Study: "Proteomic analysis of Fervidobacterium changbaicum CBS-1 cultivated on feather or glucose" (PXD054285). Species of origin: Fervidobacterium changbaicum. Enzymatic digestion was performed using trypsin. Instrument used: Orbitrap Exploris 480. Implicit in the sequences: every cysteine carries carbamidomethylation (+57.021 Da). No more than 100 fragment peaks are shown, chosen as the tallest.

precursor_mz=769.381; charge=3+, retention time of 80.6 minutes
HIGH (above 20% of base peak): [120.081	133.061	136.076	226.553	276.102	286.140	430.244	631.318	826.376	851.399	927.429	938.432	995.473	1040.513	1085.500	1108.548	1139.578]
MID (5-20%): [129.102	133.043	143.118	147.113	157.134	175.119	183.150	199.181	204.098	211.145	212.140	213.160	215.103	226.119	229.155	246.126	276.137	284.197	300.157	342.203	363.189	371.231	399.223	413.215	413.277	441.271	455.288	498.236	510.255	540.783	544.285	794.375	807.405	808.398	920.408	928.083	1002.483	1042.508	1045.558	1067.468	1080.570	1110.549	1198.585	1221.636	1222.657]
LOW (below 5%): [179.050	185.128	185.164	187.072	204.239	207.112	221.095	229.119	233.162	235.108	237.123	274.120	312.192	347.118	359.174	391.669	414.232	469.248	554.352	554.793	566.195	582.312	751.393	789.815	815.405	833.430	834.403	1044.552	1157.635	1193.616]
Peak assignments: 175.12 = y1 +R; 430.24 = y4 +PSA; 544.29 = y5 +N; 631.32 = y6 +S; 794.38 = y7 +Y; 851.40 = y8 +G; 1085.50 = y10 +FS; 1198.59 = y11 +I; 276.14 = b2 +M(+15.99)K; 807.41 = b7; 938.43 = b8 +M; 995.47 = b9 +G; 498.24 = b9^2; 1108.55 = b10 +L; 1221.64 = b11 +I; 413.22 = y4-17; 207.11 = y4-17^2; 920.41 = y9-18; 212.14 = b2-64; 469.25 = b4-17; 1044.55 = b10-64; 1157.64 = b11-64; 183.15 = int PI-28; 211.15 = int PI; 235.11 = int FS; 284.20 = int GLI; 312.19 = int PIT; 359.17 = int GMGL; 120.08 = immonium F; 136.08 = immonium Y; 1045.56 = b10-64 iso1
First choice: M(+15.99)KPITYGMGLIFSGYSNPSAR
Confidence: firm
Modified residues: oxidation on M1
Calculated mass: 2305.1235 Da
Cleavages seen: 12 of 20
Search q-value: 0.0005
Protein: Uncharacterized protein (CBS1_01000, A0ABX5QQC9)
Location: 107-127
Probable co-eluting peptide: VDAIVLTGGMAFSEK, 2+, precursor 769.40. Ions: 147.11 = y1; 215.10 = b2; 286.14 = b3; 363.19 = y3; 399.22 = b4; 510.26 = y4; 826.38 = y8; 927.43 = y9; 1040.51 = y10; 1139.58 = y11